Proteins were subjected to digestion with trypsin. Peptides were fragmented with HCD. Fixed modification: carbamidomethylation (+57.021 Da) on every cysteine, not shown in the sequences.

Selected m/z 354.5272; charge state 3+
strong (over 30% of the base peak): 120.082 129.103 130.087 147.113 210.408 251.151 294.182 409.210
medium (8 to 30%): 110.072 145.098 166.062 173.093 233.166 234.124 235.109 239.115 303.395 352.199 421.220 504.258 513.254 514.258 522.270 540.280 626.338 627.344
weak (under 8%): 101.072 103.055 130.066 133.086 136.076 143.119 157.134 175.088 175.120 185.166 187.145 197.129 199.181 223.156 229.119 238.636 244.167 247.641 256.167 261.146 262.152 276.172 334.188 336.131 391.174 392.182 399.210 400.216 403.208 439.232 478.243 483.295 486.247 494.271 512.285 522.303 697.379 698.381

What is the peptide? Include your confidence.
IHTSTIDFK (prob. 0.99)

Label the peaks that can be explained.
120.082 → imm. F
294.182 → y2
147.113 → y1
251.151 → b2
129.103 → y1-H2O
409.210 → y3
130.087 → y1-NH3
110.072 → imm. H
522.270 → b5-H2O
352.199 → b3
239.115 → HT internal
421.220 → b4-H2O
540.280 → b5
276.172 → y2-H2O
334.188 → b3-H2O
392.182 → y3-NH3
223.156 → a2
439.232 → b4
229.119 → ID internal
512.285 → a5
Likely co-fragmented peptide: FLTALNHSR [z=3] - y1 175.120, y2 262.152, y3 399.210, y4 513.254, y5 626.338, y6 697.379